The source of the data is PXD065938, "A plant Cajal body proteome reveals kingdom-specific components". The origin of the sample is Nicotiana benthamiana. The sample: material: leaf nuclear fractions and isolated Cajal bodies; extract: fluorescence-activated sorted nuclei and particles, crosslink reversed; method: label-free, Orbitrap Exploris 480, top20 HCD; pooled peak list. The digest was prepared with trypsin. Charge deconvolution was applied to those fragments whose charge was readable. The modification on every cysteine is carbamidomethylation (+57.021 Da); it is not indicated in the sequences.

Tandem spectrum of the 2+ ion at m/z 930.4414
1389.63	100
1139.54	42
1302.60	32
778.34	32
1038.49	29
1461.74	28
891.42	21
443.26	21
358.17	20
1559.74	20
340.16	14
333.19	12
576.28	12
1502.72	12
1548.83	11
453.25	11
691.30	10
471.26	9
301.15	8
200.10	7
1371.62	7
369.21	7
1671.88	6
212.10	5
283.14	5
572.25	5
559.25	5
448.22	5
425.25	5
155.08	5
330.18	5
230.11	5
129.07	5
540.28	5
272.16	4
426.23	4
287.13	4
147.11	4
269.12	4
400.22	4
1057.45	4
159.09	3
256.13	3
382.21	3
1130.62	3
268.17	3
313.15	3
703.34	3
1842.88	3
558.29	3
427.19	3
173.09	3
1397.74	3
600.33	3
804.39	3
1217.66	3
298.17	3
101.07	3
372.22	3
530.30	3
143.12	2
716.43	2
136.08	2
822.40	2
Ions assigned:
147.11	y1 +K
333.19	y2 +W
448.22	y3 +D
576.28	y4 +Q
691.30	y5 +D
778.34	y6 +S
891.42	y7 +L
1038.49	y8 +F
1139.54	y9 +T
1302.60	y10 +Y
1389.63	y11 +S
1502.72	y12 +I
1559.74	y13 +G
129.07	b2 +AG
200.10	b3 +A
301.15	b4 +T
358.17	b5 +G
471.26	b6 +I
558.29	b7 +S
822.40	b9 +YT
559.25	y4-NH3
1371.62	y11-H2O
283.14	b4-H2O
340.16	b5-H2O
453.25	b6-H2O
540.28	b7-H2O
703.34	b8-H2O
804.39	b9-H2O
101.07	a2
330.18	a5
443.26	a6
530.30	a7
155.08	int(AT-H2O)
173.09	int(AT)
212.10	int(GAT-H2O)
230.11	int(GAT)
287.13	int(GATG)
136.08	Imm-Y
159.09	Imm-W
Plausible peptides: {"AGATGISYTFLSDQDWK": "firm"}
Modifications: none
Formula: C84H122N20O28
Calculated monoisotopic mass: 1858.8737 Da
Share of listed intensity explained: 80%
Bonds covered: 15 of 16
Measured neutral mass: 1858.868 Da
Residues whose order the peaks leave open: A1-G2